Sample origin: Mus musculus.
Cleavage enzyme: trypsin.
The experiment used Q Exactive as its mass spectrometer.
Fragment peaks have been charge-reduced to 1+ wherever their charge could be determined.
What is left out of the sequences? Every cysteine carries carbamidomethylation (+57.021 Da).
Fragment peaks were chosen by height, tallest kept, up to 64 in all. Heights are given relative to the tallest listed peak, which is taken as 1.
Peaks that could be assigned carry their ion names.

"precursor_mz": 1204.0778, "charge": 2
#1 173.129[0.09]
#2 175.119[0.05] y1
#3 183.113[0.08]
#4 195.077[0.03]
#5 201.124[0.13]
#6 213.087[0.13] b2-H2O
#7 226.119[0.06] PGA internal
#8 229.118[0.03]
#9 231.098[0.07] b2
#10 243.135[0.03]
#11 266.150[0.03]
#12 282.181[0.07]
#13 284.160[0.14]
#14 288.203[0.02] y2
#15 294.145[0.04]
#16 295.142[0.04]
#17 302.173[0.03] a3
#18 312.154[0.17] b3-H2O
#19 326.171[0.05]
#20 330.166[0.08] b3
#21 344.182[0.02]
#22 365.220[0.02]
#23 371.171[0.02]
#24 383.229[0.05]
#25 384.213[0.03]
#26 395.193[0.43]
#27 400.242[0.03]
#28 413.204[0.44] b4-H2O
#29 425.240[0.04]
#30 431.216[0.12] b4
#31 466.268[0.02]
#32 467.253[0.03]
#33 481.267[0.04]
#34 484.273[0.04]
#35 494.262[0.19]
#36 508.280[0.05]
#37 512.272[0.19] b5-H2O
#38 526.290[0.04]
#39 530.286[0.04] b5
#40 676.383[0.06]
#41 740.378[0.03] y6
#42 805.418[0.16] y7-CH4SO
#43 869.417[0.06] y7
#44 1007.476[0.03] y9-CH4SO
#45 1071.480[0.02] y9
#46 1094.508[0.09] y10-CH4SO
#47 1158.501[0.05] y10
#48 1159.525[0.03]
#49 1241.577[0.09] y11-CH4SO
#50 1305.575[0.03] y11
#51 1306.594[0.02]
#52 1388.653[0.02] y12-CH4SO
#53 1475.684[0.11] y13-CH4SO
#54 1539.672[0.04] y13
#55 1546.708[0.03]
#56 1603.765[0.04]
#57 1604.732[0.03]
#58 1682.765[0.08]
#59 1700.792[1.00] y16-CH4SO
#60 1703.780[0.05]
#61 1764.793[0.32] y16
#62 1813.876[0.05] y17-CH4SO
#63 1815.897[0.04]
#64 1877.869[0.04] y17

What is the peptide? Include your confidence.
ETVTVLPGASFFSSDESFAM[Oxidation]IR, almost certain

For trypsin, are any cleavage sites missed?
None.